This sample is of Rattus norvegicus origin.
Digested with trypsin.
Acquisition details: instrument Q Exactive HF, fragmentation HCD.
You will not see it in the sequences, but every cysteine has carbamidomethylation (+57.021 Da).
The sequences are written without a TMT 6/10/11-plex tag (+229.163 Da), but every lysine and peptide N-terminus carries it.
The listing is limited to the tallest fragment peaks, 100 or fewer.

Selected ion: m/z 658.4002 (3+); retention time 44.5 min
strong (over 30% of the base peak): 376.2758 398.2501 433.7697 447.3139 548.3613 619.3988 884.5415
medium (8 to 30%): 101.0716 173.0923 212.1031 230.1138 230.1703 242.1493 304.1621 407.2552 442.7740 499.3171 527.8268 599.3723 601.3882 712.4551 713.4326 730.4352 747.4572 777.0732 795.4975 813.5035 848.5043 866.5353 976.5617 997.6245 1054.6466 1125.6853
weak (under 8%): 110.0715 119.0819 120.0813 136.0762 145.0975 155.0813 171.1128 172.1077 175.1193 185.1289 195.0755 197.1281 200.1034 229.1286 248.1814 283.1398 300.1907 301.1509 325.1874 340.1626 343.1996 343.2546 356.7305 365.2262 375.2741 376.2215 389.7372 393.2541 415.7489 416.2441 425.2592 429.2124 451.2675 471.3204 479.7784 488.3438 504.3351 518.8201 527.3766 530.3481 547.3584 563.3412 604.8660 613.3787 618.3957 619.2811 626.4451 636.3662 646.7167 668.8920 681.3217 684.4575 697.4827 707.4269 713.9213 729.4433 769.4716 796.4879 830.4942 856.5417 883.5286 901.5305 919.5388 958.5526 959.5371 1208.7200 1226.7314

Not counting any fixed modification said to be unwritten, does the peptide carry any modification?
No, none.

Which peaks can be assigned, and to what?
m/z 548.3613: y3
m/z 619.3988: y4
m/z 884.5415: b6
m/z 376.2758: y1
m/z 447.3139: y2
m/z 813.5035: b5
m/z 747.4572: y5
m/z 997.6245: b7
m/z 599.3723: b3
m/z 712.4551: b4
m/z 230.1138: int(TQ)
m/z 1054.6466: b8
m/z 230.1703: cleaved tag
m/z 1125.6853: b9
m/z 601.3882: y4-H2O
m/z 848.5043: y6
m/z 101.0716: imm Q
m/z 730.4352: y5-NH3
m/z 795.4975: b5-H2O
m/z 976.5617: y8
m/z 212.1031: int(TQ-H2O)
m/z 173.0923: int(TA)
m/z 242.1493: int(QL)
m/z 866.5353: b6-H2O
m/z 1226.7314: b10
m/z 301.1509: int(ATQ)
m/z 958.5526: y8-H2O
m/z 283.1398: int(ATQ-H2O)
m/z 343.2546: b1
m/z 729.4433: y5-H2O
m/z 365.2262: y5-H2O^2
m/z 155.0813: int(TA-H2O)
m/z 325.1874: int(QLT-H2O)
m/z 171.1128: int(LG)
m/z 200.1034: int(QA)
m/z 830.4942: y6-H2O
m/z 343.1996: int(QLT)
m/z 1208.7200: b10-H2O
m/z 530.3481: y3-H2O
m/z 856.5417: a6
m/z 145.0975: int(TA-CO)
m/z 919.5388: y7
m/z 959.5371: y8-NH3
m/z 185.1289: int(AL)
m/z 901.5305: y7-H2O
m/z 451.2675: y7-H2O^2
m/z 416.2441: y6-NH3^2
m/z 415.7489: y6-H2O^2
m/z 172.1077: int(QA-CO)
m/z 684.4575: a4
m/z 479.7784: y8-H2O^2

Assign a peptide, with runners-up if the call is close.
IQQLTALGATQATAK
Conf.: firm, 99%